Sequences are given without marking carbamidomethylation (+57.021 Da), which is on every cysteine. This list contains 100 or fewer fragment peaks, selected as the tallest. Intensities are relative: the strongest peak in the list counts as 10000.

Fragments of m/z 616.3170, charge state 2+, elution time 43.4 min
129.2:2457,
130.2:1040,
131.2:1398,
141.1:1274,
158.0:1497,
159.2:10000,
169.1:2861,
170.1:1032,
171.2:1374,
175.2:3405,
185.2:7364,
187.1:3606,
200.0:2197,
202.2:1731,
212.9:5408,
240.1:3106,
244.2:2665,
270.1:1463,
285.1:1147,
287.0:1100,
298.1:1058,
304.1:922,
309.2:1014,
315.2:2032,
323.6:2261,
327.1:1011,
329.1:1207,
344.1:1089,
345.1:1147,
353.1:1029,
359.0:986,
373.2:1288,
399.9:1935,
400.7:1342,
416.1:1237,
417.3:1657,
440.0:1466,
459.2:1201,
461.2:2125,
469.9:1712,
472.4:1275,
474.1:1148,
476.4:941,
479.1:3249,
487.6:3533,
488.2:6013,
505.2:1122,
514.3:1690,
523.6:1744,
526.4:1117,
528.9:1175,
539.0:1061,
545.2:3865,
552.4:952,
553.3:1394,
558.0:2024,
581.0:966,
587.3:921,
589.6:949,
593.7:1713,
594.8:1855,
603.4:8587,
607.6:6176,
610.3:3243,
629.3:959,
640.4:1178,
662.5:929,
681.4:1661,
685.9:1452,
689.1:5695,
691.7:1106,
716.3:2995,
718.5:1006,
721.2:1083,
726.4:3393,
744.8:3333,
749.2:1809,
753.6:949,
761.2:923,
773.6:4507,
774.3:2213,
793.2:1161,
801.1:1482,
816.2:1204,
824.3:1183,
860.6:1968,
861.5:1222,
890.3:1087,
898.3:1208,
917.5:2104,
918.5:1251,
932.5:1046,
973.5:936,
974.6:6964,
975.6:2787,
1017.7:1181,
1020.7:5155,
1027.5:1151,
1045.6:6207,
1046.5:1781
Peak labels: 175.2 (y_1 +R), 304.1 (y_2 +E), 417.3 (y_3 +L), 488.2 (y_4 +A), 603.4 (y_5 +D), 716.3 (y_6 +L), 359.0 (y_6++), 773.6 (y_7 +G), 860.6 (y_8 +S), 917.5 (y_9 +G), 974.6 (y_10 +G), 1045.6 (y_11 +A), 187.1 (b_2 +VS), 315.2 (b_4 +AG), 629.3 (b_8), 169.1 (b_2-H2O), 240.1 (b_3-H2O), 726.4 (b_9-H2O), 159.2 (a_2), 607.6 (parent-H2O++), 861.5 (y_8 isotope), 918.5 (y_9 isotope), 975.6 (y_10 isotope), 1046.5 (y_11 isotope)
Possible sequences:
#1 VSAGGSGLDALER | 0.99
Calculated mass: 1230.6204 Da | Error: -0.8 ppm | Share of listed intensity explained: 39% | Cleavages seen: 11 of 12 | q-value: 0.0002 | Neutral mass: 1230.619 Da

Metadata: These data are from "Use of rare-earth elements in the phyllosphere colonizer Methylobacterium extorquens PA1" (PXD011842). The sample under study is from Methylorubrum extorquens PA1. Recorded for this sample: strain: PA1; material: bacterial cells. The digesting enzyme was trypsin. Note that the data were acquired on Orbitrap Fusion with HCD fragmentation. MS2 resolution: low (0.5 m/z tolerance).